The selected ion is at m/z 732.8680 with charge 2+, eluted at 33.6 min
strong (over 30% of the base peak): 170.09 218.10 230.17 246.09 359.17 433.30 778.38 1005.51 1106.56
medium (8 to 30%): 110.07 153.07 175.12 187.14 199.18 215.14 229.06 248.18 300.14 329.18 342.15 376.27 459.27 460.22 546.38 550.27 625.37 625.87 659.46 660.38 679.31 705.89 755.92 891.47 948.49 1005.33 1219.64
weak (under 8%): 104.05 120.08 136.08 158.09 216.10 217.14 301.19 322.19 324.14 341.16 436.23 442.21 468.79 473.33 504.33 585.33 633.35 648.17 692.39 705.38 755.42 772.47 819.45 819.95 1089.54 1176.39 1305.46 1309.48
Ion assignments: 175.12 y1; 322.19 y2; 436.23 y3; 550.27 y4; 679.31 y5; 778.38 y6; 891.47 y7; 948.49 y8; 1005.51 y9; 1106.56 y10; 1219.64 y11; 246.09 b2; 359.17 b3; 460.22 b4; 158.09 y1-17; 1089.54 y10-17; 229.06 b2-17; 341.16 b3-18; 342.15 b3-17; 442.21 b4-18; 218.10 a2; 187.14 internal LT-28; 215.14 internal LT; 216.10 internal TGG; 329.18 internal LTGG; 104.05 imm M; 120.08 imm F
Best match: NMLTGGIVENNFR
Chance of being right: 99%
Elemental formula: C62H101N19O20S
Error: +1.6 ppm
Source protein: Elongation factor P (efp, A0A6P1ZJR4)
Protein positions: 43-55
Measured neutral mass: 1463.721 Da
Order not fixed by the main ion series: N1-M2

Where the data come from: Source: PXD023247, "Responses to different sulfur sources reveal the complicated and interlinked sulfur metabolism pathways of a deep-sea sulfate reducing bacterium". Sample: Oceanidesulfovibrio marinus. Sample details: run type: fraction series; strain: CS1; material: cells. Proteolytic enzyme: trypsin. Instrument used: Q Exactive Plus. Fragmentation used: HCD.